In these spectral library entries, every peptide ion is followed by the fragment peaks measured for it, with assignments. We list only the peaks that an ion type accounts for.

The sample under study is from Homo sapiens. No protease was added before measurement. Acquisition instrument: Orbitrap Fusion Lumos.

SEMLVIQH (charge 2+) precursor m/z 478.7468
101.071, 56 <imm(Q)>; 102.055, 54 <imm(E)>
104.053, 103 <imm(M)>; 110.072, 145 <imm(H)>
156.077, 502 <y1>; 185.165, 52 <LV-CO internal>
189.088, 778 <a2>; 213.161, 95 <LV internal>
217.083, 999 <b2>; 217.138, 195 <ML-CO internal>
242.151, 60 <IQ internal>; 245.133, 166 <ML internal>
266.126, 170 <y2-H2O>; 267.110, 316 <y2-NH3>
284.136, 257 <y2>; 344.201, 163 <MLV internal>
348.124, 317 <b3>; 397.221, 438 <y3>
461.208, 63 <b4>; 496.289, 641 <y4>
609.374, 540 <y5>; 740.415, 655 <y6>
Certainty: 0.99

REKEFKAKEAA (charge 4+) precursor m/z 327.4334
102.055, 268 <imm(E)>; 112.087, 127 <imm(R-NH3)>
120.081, 956 <imm(F)>; 161.092, 117 <y2>
198.622, 181 <b3-H2O^2>; 268.141, 183 <b2-H2O>
269.125, 111 <b2-NH3>; 286.152, 628 <b2>
311.172, 158 <AKE-H2O internal>; 329.183, 201 <AKE internal>
409.731, 151 <b6^2>; 414.247, 766 <b3>
418.231, 135 <y4>; 436.244, 195 <b7-H2O^2>
476.252, 113 <EFKA internal>; 489.268, 212 <y5>
515.295, 647 <a4>; 525.279, 675 <b4-H2O>
526.263, 109 <b4-NH3>; 543.290, 999 <b4>
662.364, 994 <a5>; 690.359, 230 <b5>
818.456, 214 <b6>; 875.465, 141 <y8-H2O>
889.491, 265 <b7>; 1128.619, 404 <b9-H2O>
Certainty: 0.99

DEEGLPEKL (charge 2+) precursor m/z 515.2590
102.055, 36 <imm(E)>; 132.102, 28 <y1>
217.083, 466 <a2>; 243.651, 38 <y4^2>
245.078, 487 <b2>; 260.198, 191 <y2>
355.199, 312 <PEK internal>; 374.121, 82 <b3>
389.241, 58 <y3>; 413.132, 48 <b4-H2O>
431.143, 207 <b4>; 468.283, 52 <y4-H2O>
486.294, 999 <y4>; 544.227, 59 <b5>
599.379, 84 <y5>; 656.401, 430 <y6>
767.433, 167 <y7-H2O>; 785.443, 631 <y7>
Certainty: 0.99

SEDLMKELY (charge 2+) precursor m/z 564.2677
136.076, 310 <imm(Y)>; 182.082, 716 <y1>
189.088, 851 <a2>; 201.124, 100 <DL-CO internal>
217.083, 694 <b2>; 229.119, 93 <DL internal>
245.078, 65 <ED internal>; 260.144, 131 <MK internal>
295.167, 105 <y2>; 332.110, 693 <b3>
360.160, 73 <DLM internal>; 371.230, 82 <KEL internal>
389.187, 83 <MKE internal>; 445.195, 168 <b4>
488.256, 64 <DLMK internal>; 502.271, 207 <LMKE internal>
552.305, 348 <y4>; 576.235, 126 <b5>
683.346, 508 <y5>; 704.331, 62 <b6>
796.430, 249 <y6>; 815.364, 245 <b7-H2O>
833.374, 999 <b7>; 893.446, 95 <y7-H2O>
911.458, 960 <y7>; 918.463, 215 <a8>
928.447, 90 <b8-H2O>; 946.458, 664 <b8>
Certainty: 0.99

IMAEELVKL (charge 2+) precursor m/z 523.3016
132.102, 49 <y1>; 217.138, 502 <a2>
245.133, 146 <b2>; 260.198, 103 <y2>
330.131, 61 <AEE internal>; 359.267, 39 <y3>
372.179, 42 <EEL internal>; 443.215, 90 <AEEL internal>
574.256, 50 <b5>; 601.395, 69 <y5>
730.437, 154 <y6>; 783.462, 33 <y7-H2O>
801.475, 999 <y7>; 932.515, 548 <y8>
Certainty: 0.99